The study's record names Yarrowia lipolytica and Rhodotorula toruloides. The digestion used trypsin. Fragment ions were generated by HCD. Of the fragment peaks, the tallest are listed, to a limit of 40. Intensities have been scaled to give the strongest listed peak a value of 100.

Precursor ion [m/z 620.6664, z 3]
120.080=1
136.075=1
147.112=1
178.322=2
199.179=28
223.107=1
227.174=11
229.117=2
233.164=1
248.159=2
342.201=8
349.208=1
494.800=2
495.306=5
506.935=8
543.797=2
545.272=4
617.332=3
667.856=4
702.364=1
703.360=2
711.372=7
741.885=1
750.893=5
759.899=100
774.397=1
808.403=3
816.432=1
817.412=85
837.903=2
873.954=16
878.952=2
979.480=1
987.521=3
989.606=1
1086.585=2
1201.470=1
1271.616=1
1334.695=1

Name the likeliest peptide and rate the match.
LLDPSTFVGRAPEQTTK
Probability: 0.99

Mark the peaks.
120.080 is imm(F); 147.112 is y1; 199.179 is a2; 227.174 is b2; 229.117 is LD internal; 248.159 is y2; 342.201 is b3; 349.208 is y3; 506.935 is y14^3+; 543.797 is b10^2+; 545.272 is y15^3+; 617.332 is y11^2+; 667.856 is y12^2+; 702.364 is y13-H2O^2+; 703.360 is y6; 711.372 is y13^2+; 750.893 is y14-H2O^2+; 759.899 is y14^2+; 774.397 is b7; 808.403 is y15-H2O^2+; 817.412 is y15^2+; 873.954 is y16^2+; 987.521 is y9; 1086.585 is b10; 1334.695 is y12